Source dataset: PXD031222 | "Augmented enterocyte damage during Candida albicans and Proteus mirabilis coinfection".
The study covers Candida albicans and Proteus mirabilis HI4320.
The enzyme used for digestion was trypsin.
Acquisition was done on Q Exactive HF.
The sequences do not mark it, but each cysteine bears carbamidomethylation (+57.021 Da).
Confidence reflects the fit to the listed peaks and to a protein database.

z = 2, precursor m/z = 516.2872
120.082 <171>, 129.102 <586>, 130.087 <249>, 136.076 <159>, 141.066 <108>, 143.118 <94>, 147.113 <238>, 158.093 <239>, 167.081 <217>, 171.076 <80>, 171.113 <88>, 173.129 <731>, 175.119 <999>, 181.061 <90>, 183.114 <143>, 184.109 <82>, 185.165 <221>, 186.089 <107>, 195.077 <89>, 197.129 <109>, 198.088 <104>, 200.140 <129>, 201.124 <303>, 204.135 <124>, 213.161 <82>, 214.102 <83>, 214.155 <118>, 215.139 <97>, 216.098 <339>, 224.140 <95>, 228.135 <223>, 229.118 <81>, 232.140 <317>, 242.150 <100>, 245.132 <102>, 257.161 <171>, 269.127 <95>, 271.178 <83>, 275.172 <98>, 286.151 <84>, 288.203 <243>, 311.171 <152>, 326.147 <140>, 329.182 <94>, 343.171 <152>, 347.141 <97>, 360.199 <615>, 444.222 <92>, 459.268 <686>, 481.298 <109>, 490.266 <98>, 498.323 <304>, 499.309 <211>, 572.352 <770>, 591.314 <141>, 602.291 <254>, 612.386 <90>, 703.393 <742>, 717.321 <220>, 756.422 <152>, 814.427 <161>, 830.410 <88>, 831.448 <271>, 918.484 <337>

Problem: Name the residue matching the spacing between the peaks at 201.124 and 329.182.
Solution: The peaks are 128.058 apart, matching glutamine (Q) with residue mass 128.059.

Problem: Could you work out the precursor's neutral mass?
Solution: 1030.560 Da = 2 × (m/z − 1.00728).

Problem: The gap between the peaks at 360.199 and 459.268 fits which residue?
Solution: Here the gap is 99.069, a match for valine (V) with its residue mass of 99.068.

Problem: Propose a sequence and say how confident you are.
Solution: LSQMLVGQR, 99%

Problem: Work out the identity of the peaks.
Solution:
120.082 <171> unknown, 129.102 <586> unknown, 130.087 <249> unknown, 136.076 <159> unknown, 141.066 <108> unknown, 143.118 <94> unknown, 147.113 <238> unknown, 158.093 <239> y_1-NH3, 167.081 <217> unknown, 171.076 <80> unknown, 171.113 <88> unknown, 173.129 <731> a_2, 175.119 <999> y_1, 181.061 <90> unknown, 183.114 <143> b_2-H2O, 184.109 <82> unknown, 185.165 <221> int LV-CO, 186.089 <107> int GQ, 195.077 <89> unknown, 197.129 <109> unknown, 198.088 <104> int SQ-H2O, 200.140 <129> unknown, 201.124 <303> b_2, 204.135 <124> unknown, 213.161 <82> int LV, 214.102 <83> unknown, 214.155 <118> unknown, 215.139 <97> unknown, 216.098 <339> int SQ, 224.140 <95> unknown, 228.135 <223> unknown, 229.118 <81> unknown, 232.140 <317> unknown, 242.150 <100> unknown, 245.132 <102> int ML, 257.161 <171> unknown, 269.127 <95> unknown, 271.178 <83> unknown, 275.172 <98> unknown, 286.151 <84> y_2-NH3, 288.203 <243> unknown, 311.171 <152> b_3-H2O, 326.147 <140> unknown, 329.182 <94> b_3, 343.171 <152> y_3-NH3, 347.141 <97> int SQM, 360.199 <615> y_3, 444.222 <92> unknown, 459.268 <686> y_4, 481.298 <109> unknown, 490.266 <98> unknown, 498.323 <304> unknown, 499.309 <211> unknown, 572.352 <770> y_5, 591.314 <141> unknown, 602.291 <254> unknown, 612.386 <90> unknown, 703.393 <742> y_6, 717.321 <220> unknown, 756.422 <152> unknown, 814.427 <161> y_7-NH3, 830.410 <88> unknown, 831.448 <271> y_7, 918.484 <337> y_8